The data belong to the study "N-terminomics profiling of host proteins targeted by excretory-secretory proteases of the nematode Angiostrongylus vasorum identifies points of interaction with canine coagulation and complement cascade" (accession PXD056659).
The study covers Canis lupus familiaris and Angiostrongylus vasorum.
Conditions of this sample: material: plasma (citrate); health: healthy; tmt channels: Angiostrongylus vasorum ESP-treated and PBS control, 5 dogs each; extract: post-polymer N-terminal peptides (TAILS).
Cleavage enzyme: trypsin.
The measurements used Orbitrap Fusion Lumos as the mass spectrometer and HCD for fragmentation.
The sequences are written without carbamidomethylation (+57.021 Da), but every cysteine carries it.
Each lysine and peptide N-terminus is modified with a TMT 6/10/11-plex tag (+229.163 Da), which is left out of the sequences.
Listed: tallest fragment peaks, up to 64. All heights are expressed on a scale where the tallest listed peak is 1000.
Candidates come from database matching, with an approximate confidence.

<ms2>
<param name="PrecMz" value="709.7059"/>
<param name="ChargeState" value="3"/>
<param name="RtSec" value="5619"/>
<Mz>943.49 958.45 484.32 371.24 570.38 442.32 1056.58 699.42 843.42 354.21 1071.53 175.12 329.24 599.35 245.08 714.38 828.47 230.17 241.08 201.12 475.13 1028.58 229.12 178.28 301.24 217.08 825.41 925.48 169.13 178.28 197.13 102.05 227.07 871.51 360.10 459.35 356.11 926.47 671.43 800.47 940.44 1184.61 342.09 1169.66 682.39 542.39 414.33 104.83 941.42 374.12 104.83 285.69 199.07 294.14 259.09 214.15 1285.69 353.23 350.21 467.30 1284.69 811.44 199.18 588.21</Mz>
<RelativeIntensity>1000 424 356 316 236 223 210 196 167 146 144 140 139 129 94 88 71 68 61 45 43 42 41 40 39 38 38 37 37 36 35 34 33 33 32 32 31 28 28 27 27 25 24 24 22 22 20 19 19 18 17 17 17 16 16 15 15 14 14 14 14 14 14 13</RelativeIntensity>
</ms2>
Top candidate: VLQEEDLIDEDDIPVR (99%)
Intensity explained: 95%
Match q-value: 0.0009
Fragment ions: b6 943.49 | y8 958.45 | y4 484.32 | y3 371.24 | b3 570.38 | b2 442.32 | b7 1056.58 | b4 699.42 | y7 843.42 | y3-NH3 354.21 | y9 1071.53 | y1 175.12 | b1 329.24 | y5 599.35 | int(ED) 245.08 | y6 714.38 | b5 828.47 | cleaved tag 230.17 | int(EE-H2O) 241.08 | int(DL-CO) 201.12 | int(DEDD) 475.13 | a7 1028.58 | int(DL) 229.12 | a1 301.24 | int(ED-CO) 217.08 | y7-H2O 825.41 | b6-H2O 925.48 | int(PV-CO) 169.13 | int(PV) 197.13 | immonium E 102.05 | int(ED-H2O) 227.07 | int(DED) 360.10 | int(EED-H2O) 356.11 | b6-NH3 926.47 | a4 671.43 | a5 800.47 | y8-H2O 940.44 | y10 1184.61 | int(DED-H2O) 342.09 | b8 1169.66 | b4-NH3 682.39 | a3 542.39 | a2 414.33 | y8-NH3 941.42 | int(EED) 374.12 | int(EE) 259.09 | b9 13C 1285.69 | y3-H2O 353.23 | y4-NH3 467.30 | b9 1284.69 | b5-NH3 811.44